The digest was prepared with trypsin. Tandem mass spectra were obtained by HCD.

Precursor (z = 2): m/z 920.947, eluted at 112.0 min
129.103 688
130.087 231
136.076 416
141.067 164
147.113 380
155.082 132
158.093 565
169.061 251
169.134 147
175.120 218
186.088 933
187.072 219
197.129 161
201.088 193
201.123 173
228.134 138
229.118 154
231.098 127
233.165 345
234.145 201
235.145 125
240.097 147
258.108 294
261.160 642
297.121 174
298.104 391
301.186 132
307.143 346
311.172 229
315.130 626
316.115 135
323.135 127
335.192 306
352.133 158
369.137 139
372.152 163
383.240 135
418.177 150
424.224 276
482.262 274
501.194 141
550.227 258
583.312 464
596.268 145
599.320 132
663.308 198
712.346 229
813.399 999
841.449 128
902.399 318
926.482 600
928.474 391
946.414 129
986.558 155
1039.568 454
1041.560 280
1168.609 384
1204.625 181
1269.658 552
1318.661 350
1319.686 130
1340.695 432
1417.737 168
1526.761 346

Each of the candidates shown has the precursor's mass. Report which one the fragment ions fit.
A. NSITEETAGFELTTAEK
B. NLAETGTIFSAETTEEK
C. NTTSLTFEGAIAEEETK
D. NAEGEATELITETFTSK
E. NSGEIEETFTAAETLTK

D, NAEGEATELITETFTSK.

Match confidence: confident
Fragment ions: y1 at 147.113 | y2 at 234.145 | y3 at 335.192 | y4 at 482.262 | y5 at 583.312 | y6 at 712.346 | y7 at 813.399 | y8 at 926.482 | y9 at 1039.568 | y10 at 1168.609 | y11 at 1269.658 | y12 at 1340.695 | y14 at 1526.761 | b2 at 186.088 | b3 at 315.130 | b4 at 372.152 | b5 at 501.194 | y1-H2O at 129.103 | y1-NH3 at 130.087 | b2-NH3 at 169.061 | b3-H2O at 297.121 | b3-NH3 at 298.104 | a2 at 158.093 | int. EG at 187.072 | int. AE at 201.088 | int. TE at 231.098 | int. AEG-H2O at 240.097 | int. AEG at 258.108 | int. EGE at 316.115